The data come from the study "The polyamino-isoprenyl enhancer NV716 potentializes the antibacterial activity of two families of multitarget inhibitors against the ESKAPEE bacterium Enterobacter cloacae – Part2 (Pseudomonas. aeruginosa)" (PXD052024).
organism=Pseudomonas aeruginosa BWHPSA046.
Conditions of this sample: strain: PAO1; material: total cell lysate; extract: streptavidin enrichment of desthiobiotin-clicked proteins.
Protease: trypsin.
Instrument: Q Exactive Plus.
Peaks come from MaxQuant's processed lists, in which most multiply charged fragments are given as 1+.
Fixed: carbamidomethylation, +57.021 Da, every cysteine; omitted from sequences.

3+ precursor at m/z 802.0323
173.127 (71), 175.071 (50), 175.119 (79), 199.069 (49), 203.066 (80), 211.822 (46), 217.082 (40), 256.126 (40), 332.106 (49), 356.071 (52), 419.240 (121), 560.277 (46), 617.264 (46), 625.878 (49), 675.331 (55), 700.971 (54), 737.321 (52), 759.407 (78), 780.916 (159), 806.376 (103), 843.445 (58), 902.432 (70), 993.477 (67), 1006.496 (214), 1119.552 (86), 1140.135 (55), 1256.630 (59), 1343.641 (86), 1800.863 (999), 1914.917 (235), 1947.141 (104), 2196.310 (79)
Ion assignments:
- 175.12: y1+ +R
- 419.24: y3+ +FP
- 806.38: y7+
- 1006.50: y9+ +SI
- 1256.63: y11+ +HL
- 1800.86: y16+
- 1914.92: y17+ +N
- 993.48: y18++ +A
- 203.07: b2+ +SD
- 332.11: b3+ +E
- 902.43: y8-NH3+
- 175.07: a2+
- 199.07: int. ES-H2O
- 217.08: int. ES
Putative peptide: SDESANPSCISHLSIGTNDFPR (fairly high)
Modifications: only the fixed ones | Molecular formula: C99H154N30O38S | Cleavages seen: 10 of 21 | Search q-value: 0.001 | Observed mass: 2403.075 Da | Residues whose order the peaks leave open: S1-D2, P7-S11, H12-L13, S14-I15, G16-D19, F20-P21